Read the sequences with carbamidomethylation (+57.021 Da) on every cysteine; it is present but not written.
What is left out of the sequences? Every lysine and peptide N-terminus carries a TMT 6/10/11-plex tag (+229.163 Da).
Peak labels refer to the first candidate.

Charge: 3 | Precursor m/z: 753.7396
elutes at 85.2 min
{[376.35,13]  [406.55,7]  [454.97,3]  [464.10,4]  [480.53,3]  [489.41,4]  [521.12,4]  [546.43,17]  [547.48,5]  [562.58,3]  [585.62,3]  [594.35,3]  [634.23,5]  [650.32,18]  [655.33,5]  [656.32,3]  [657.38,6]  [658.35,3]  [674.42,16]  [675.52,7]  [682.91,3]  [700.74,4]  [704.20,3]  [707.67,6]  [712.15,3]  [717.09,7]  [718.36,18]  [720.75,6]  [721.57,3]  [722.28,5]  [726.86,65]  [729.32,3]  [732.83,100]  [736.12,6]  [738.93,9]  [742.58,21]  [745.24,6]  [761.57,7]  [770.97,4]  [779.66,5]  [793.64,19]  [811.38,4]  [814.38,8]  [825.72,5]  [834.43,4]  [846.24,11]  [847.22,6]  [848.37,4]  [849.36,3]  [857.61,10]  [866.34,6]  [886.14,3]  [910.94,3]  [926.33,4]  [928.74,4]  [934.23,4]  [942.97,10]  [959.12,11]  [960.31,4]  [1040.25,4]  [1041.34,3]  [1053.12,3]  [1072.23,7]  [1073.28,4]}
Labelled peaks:
- 793.64: b12²⁺
- 546.43: y3
- 674.42: y4
- 376.35: y1
- 846.24: b6
- 959.12: b7
- 857.61: b13²⁺
- 942.97: b15²⁺
- 675.52: y4 13C
- 717.09: b5
- 847.22: b6 13C
- 547.48: y3 13C
- 926.33: y6
- 811.38: y5
- 960.31: b7 13C
- 1040.25: y7
- 1041.34: y7 13C
First choice: DVSSVELLM(ox)NN(deam)HQGIK
Conf.: 0.65
Alternative assignments: DVSSVELLM(ox)N(deam)NHQGIK 0.20
Taxon: Homo sapiens | Observed mass: 2258.197 Da

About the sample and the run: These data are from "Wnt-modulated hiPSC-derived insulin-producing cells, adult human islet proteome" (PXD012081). In terms of species, the sample is from Homo sapiens. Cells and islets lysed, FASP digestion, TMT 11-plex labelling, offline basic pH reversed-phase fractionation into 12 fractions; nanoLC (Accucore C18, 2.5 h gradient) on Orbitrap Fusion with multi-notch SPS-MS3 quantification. Conditions of this sample: run type: fraction series; material: hiPSC-derived pancreatic endocrine cells and adult pancreatic islets (mixed in TMT pool); extract: basic pH reversed-phase peptide fraction. Digestion of the proteins employed trypsin. The spectra come from Orbitrap Fusion, and fragmentation was by CID. Fragment m/z values are accurate only to about 0.5.